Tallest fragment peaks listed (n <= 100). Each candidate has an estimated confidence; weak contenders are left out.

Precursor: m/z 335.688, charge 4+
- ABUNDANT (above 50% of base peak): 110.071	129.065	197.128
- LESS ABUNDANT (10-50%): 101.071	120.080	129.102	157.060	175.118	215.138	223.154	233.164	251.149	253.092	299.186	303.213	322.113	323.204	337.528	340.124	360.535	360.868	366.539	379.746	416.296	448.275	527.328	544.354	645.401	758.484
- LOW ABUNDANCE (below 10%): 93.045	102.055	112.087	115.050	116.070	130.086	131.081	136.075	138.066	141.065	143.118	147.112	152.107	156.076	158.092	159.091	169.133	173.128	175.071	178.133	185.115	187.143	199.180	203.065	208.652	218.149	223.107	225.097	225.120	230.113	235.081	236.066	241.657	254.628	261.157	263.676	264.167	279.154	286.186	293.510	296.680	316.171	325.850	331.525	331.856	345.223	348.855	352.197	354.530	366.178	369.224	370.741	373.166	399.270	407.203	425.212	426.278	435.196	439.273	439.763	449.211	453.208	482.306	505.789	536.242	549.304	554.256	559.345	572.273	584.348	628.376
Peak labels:
- 101.071: imm Q
- 102.055: a1
- 110.071: imm H
- 112.087: imm R-NH3
- 152.107: y2 2+
- 158.092: y1-NH3
- 175.071: int SD-CO
- 175.118: y1
- 203.065: int SD
- 208.652: y3 2+
- 215.138: a2
- 223.154: int HI-CO
- 225.097: int DH-CO
- 225.120: b2-H2O
- 230.113: int TQ
- 251.149: int HI
- 253.092: int DH
- 264.167: y4-NH3 2+
- 286.186: y2-NH3
- 299.186: y7 3+
- 303.213: y2
- 322.113: int SDH-H2O
- 323.204: y5 2+
- 337.528: y8 3+
- 340.124: int SDH
- 352.197: int HIT
- 366.178: int DHI
- 366.539: y9 3+
- 370.741: y6-H2O 2+
- 379.746: y6 2+
- 399.270: y3-NH3
- 416.296: y3
- 439.273: y7-H2O 2+
- 439.763: y7-NH3 2+
- 448.275: y7 2+
- 453.208: int ISDH
- 505.789: y8 2+
- 527.328: y4-NH3
- 544.354: y4
- 549.304: y9 2+
- 628.376: y5-NH3
- 645.401: y5
- 758.484: y6
Candidate: EISDHITQLKR
Posterior probability: 99%
Other possibilities: none in contention
Modified residues: none
Calculated monoisotopic mass: 1338.7256 Da
Matched intensity: 58%
Bonds covered: 9 of 10
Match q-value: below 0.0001
Neutral mass: 1338.723 Da

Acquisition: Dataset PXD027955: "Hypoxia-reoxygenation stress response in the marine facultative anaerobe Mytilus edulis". organism=Mytilus edulis. Sample conditions: material: digestive gland mitochondria; extract: phosphoprotein enrichment; treatment: normoxic control. Protease: trypsin. Note that the instrument was Q Exactive.